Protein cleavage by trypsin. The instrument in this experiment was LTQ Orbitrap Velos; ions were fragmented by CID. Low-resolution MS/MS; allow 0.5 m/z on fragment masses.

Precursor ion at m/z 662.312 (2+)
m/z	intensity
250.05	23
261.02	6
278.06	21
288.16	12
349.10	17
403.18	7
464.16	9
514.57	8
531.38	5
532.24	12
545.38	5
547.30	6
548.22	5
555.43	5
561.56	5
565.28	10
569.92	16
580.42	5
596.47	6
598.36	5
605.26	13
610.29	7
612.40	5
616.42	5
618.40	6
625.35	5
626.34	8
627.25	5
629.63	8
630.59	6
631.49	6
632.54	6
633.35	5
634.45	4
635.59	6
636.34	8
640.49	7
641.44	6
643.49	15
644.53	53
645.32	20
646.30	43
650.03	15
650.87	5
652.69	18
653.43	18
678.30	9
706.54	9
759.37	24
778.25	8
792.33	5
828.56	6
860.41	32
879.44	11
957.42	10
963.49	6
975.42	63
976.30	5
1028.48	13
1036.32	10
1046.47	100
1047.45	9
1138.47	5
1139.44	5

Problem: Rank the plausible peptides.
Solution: NYADTLNEDLR, probability 99%

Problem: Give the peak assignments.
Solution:
| m/z | ion |
|---|---|
| 1046.47 | y9 |
| 975.42 | y8 |
| 646.30 | y5 |
| 860.41 | y7 |
| 759.37 | y6 |
| 250.05 | a2 |
| 278.06 | b2 |
| 653.43 | precursor-H2O 2+ |
| 349.10 | b3 |
| 605.26 | y10 2+ |
| 1028.48 | y9-H2O |
| 288.16 | y2 |
| 532.24 | y4 |
| 957.42 | y8-H2O |
| 565.28 | b5 |
| 1036.32 | b9 |
| 464.16 | b4 |
| 1047.45 | y9 isotope |
| 678.30 | b6 |
| 403.18 | y3 |
| 261.02 | b2-NH3 |
| 547.30 | b5-H2O |
| 976.30 | y8 isotope |
| 792.33 | b7 |

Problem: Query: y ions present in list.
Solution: y2, y3, y4, y5, y6, y7, y8, y9 and y10.

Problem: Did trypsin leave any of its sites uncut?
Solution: None.

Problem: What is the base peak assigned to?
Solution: The ion at m/z 1046.47 is y9, corresponding to the last 9 residues (ADTLNEDLR), charge 1+.